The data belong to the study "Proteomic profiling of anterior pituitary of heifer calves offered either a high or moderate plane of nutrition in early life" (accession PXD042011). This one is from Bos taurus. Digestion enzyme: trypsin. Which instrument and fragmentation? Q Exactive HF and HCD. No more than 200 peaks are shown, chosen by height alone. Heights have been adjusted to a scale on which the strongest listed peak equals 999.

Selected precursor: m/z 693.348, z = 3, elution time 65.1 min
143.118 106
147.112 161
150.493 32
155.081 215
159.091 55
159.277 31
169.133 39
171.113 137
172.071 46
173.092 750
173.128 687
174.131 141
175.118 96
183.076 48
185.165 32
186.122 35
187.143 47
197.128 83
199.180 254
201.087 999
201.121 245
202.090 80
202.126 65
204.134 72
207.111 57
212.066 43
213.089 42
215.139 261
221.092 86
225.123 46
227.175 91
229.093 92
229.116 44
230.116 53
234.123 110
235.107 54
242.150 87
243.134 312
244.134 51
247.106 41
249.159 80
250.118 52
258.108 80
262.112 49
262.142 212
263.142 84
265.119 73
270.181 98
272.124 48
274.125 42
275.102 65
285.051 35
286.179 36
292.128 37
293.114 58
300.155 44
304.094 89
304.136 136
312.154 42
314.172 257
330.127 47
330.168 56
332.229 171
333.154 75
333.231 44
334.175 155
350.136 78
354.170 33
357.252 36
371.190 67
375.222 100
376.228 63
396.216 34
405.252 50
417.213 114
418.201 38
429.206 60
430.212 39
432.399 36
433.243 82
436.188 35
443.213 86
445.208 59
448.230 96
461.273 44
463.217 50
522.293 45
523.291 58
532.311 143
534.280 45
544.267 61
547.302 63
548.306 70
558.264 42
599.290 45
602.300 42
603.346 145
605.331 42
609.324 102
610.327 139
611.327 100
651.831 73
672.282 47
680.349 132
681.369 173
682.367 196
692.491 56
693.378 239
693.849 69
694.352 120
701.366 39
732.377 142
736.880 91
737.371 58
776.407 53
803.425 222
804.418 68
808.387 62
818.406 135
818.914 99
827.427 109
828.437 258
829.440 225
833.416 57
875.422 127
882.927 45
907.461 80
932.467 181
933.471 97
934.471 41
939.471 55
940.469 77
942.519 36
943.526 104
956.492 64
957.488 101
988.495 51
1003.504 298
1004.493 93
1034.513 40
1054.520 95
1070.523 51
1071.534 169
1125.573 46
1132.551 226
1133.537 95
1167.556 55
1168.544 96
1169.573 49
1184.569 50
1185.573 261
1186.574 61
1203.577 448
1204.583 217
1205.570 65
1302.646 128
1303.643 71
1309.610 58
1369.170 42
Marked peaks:
147.112  y1 +K
332.229  y2 +K(cam)
461.273  y3 +E
532.311  y4 +A
603.346  y5 +A
732.377  y6 +E
803.425  y7 +A
932.467  y8 +E
1003.504  y9 +A
1132.551  y10 +E
1203.577  y11 +A
602.300  y11^2
1302.646  y12 +V
651.831  y12^2
736.880  y14^2 +GL
818.406  y15^2 +Y
882.927  y16^2 +E
939.471  y17^2 +L
201.087  b2 +AE
314.172  b3 +L
443.213  b4 +E
558.264  y10-NH3^2
1185.573  y11-H2O
183.076  b2-H2O
173.092  a2
286.179  a3
270.181  int GLV
272.124  int AEA
300.155  int VAE
330.127  int EAE
334.175  int YGL
350.136  int EYG
371.190  int VAEA
433.243  int YGLV
463.217  int LEYG
202.090  b2 M+1
333.231  y2 M+1
818.914  y15^2 M+1
933.471  y8 M+1
934.471  y8 M+2
1186.574  y11-H2O M+1
1204.583  y11 M+1
1303.643  y12 M+1
Ranked matches:
- AELEYGLVAEAEAEAAEK(cam)K (leaning)
- AELEYGLVAEAEAEAAEKK(cam) (doubtful)
Positional isomers that this scan does not fully resolve.
Measured neutral mass: 2077.022 Da